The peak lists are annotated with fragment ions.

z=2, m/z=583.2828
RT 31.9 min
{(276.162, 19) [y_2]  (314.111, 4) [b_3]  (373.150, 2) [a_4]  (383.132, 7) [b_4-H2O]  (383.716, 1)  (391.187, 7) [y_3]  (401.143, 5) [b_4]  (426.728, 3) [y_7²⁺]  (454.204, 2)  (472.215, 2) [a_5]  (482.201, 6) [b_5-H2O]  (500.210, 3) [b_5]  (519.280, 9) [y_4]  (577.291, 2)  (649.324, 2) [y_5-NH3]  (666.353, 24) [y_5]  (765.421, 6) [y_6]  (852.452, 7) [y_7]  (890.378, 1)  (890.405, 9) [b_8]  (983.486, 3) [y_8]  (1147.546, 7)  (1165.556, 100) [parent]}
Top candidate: (-17.03)-QAMSVFKDTR, 99%
Formula: C50H80N14O16S | Theoretical neutral mass: 1164.5597 Da | Precursor mass error: -7.5 ppm | Explained intensity: 94% | Bond coverage: 7 of 9 | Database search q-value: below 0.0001 | Neutral mass: 1164.551 Da | Stretches of unproven order: Q1-A2, T9-R10

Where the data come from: The protease used was trypsin.